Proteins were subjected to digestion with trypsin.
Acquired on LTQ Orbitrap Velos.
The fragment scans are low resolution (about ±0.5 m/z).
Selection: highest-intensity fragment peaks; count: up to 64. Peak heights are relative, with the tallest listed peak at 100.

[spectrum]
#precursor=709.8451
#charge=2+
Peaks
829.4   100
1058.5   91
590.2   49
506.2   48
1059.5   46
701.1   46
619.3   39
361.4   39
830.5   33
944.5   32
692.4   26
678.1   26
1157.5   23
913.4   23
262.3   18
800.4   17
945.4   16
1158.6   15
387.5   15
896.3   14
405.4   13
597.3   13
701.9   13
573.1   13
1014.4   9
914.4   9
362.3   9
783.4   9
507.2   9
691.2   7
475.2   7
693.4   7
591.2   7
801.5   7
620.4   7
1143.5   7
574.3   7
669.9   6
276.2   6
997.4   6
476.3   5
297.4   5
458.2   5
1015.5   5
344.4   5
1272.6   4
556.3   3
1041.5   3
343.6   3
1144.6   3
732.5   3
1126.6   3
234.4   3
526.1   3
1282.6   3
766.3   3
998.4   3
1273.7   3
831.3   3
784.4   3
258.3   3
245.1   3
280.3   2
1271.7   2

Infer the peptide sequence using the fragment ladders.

The uncharged mass of the precursor at m/z 709.8451 (2+) is 1417.676 Da.

y ladder, read from the C-terminal end, beginning with water plus a proton (19.018):
y2 276.2: +257.2 = a gap (could be A + W, or E + K/Q, or R + T, in either order)
y4 506.2: +230.0 = a gap (could be D + D, or E + T, or M + V, in either order)
y5 619.3: +113.1 = L/I
y6 732.5: +113.2 = L/I
y7 829.4: +96.9 = P
y8 944.5: +115.1 = D
y9 1058.5: +114.0 = N
y10 1157.5: +99.0 = V
y11 1271.7: +114.2 = N
Whole peptide (MH+) minus the last y ion: 147.0 = maybe F, or M(+15.99)

Take a proton (1.007) as the start and read the b series from the N-terminus:
b ion 475.2: +474.2 = a gap (residues unknown)
b ion 590.2: +115.0 = D
b ion 800.4: +210.2 = a gap (could be L/I + P, in either order)
b ion 913.4: +113.0 = L/I
b ion 1014.4: +101.0 = T
b ion 1143.5: +129.1 = E
b ion 1272.6: +129.1 = E
Final b -> MH+ less water: 128.1 = K/Q

Sequence with mass gaps: {147.0}NVNDPLLTEE(K/Q). Mass does not tell L from I, so L stands for either.

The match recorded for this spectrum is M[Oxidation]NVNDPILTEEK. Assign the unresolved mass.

147.0 Da is M[Oxidation], whose residues add up to 147.035.
The peptide's calculated mass is 1417.676 Da.

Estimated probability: 0.99
Explained peaks: b2-NH3 (245.1); y2 (276.2); b4-NH3 (458.2); b4 (475.2); y4 (506.2); y4 13C (507.2); b5-NH3 (573.1); b5 (590.2); b5 13C (591.2); y5 (619.3); y5 13C (620.4); prec-H2O++ (701.1); y6 (732.5); b7-NH3 (783.4); b7-NH3 13C (784.4); b7 (800.4); b7 13C (801.5); y7 (829.4); y7 13C (830.5); b8 (913.4); b8 13C (914.4); y8 (944.5); y8 13C (945.4); b9-NH3 (997.4); b9-NH3 13C (998.4); b9 (1014.4); b9 13C (1015.5); y9-NH3 (1041.5); y9 (1058.5); y9 13C (1059.5); b10-NH3 (1126.6); b10 (1143.5); b10 13C (1144.6); y10 (1157.5); y10 13C (1158.6); y11 (1271.7); b11 (1272.6); b11 13C (1273.7)